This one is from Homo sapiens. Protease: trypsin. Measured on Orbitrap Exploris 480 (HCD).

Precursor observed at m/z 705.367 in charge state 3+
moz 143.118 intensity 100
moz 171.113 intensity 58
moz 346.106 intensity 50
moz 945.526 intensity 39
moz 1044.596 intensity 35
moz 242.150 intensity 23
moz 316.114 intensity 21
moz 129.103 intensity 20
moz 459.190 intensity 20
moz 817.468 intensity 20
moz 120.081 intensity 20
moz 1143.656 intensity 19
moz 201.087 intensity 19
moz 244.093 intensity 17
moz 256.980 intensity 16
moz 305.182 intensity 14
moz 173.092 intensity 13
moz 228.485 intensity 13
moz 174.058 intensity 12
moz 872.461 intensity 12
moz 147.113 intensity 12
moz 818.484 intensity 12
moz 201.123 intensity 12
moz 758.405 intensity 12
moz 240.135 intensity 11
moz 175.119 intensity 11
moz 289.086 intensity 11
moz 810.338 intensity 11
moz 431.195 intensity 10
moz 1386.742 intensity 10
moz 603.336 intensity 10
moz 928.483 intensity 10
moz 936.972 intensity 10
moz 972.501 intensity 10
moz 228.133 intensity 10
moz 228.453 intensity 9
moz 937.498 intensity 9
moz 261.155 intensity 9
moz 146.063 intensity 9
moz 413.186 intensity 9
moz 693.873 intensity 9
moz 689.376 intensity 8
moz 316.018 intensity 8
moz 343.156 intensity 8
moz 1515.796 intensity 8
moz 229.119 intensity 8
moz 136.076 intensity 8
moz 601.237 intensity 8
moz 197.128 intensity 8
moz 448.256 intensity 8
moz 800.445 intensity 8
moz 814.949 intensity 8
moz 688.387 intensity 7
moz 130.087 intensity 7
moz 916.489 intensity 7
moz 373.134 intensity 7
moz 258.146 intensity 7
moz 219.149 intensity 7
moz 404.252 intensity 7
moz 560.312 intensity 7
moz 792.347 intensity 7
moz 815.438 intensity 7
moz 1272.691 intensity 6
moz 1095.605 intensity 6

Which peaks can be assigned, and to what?
y1 (147.113); y4 (603.336); y6 (817.468); y7 (945.526); y8 (1044.596); y9 (1143.656); y10 (1272.691); y11 (1386.742); y11++ (693.873); y12 (1515.796); y12++ (758.405); y13++ (814.949); y14++ (872.461); y15++ (936.972); y16++ (972.501); b2 (171.113); b3 (242.150); y1-H2O (129.103); y1-NH3 (130.087); y6-NH3 (800.445); y7-NH3 (928.483); a2 (143.118); internal AE-CO (173.092); internal AE (201.087); internal DI-CO (201.123); internal VQ (228.133); internal DI (229.119); internal EN (244.093); internal AED (316.114); internal ENE (373.134)

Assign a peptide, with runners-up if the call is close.
1. GLAEDIENEVVQITWNRK - 0.99

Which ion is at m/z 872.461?
m/z 872.461 is due to y14++, that is, the last 14 residues (DIENEVVQITWNRK), charge 2+.

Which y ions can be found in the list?
y1, y4, y6, y7, y8, y9, y10, y11, y12, y13, y14, y15 and y16.

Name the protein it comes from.
116 kDa U5 small nuclear ribonucleoprotein component (EFTUD2, Q15029), residues 695 to 712.

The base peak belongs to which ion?
That peak, m/z 143.118, is a2: the first 2 residues (GL), charge 1+, minus CO.